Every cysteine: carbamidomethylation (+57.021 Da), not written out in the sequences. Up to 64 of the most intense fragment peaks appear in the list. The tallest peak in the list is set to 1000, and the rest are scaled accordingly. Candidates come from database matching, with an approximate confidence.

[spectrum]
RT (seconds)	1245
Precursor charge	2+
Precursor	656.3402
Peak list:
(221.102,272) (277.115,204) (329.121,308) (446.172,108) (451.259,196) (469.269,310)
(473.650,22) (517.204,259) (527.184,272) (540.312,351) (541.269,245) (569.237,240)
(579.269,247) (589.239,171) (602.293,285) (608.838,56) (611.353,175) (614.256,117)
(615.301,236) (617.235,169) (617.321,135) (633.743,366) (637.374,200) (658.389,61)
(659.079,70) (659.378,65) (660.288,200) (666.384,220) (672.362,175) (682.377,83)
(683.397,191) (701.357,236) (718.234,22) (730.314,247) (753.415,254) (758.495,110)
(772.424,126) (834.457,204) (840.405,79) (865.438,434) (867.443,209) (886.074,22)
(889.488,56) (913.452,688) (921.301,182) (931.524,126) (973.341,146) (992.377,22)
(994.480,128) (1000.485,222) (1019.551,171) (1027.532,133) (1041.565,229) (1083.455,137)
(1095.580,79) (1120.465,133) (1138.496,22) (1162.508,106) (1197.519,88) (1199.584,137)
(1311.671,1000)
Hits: {"IGDICAAAAPQPK": "firm, 99%"}
Modified residues: only the fixed ones
Elemental formula: C56H94N16O18S
Monoisotopic mass: 1310.6653 Da
Precursor mass error: +0.4 ppm
Intensity explained: 17%
Order not shown by the fragments: I1-I4, P10-K13
Fragment annotation:
913.452	y9
540.312	y5
469.269	y4
753.415	y8
451.259	y4-H2O
611.353	y6
682.377	y7

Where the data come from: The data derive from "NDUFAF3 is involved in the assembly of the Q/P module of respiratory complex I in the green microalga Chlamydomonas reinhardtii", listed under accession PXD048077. Sample organism: Chlamydomonas reinhardtii. The study asks how mitochondrial complex I, including the ferredoxin bridge and carbonic anhydrase domain, is assembled in Chlamydomonas reinhardtii, focusing on the assembly factor NDUFAF3. Mitochondria from a strain with C-terminally 3xFLAG-tagged NDUFAF3 were used for anti-FLAG immunoprecipitations, compared with wild-type mitochondria. Protein G immunoprecipitations with or without TYKY antibodies were also run, and interacting proteins were identified by mass spectrometry. Sample conditions: material: purified mitochondria; extract: immunoprecipitation eluate. Enzymatic digestion was performed using trypsin. For these measurements the instrument was Q Exactive.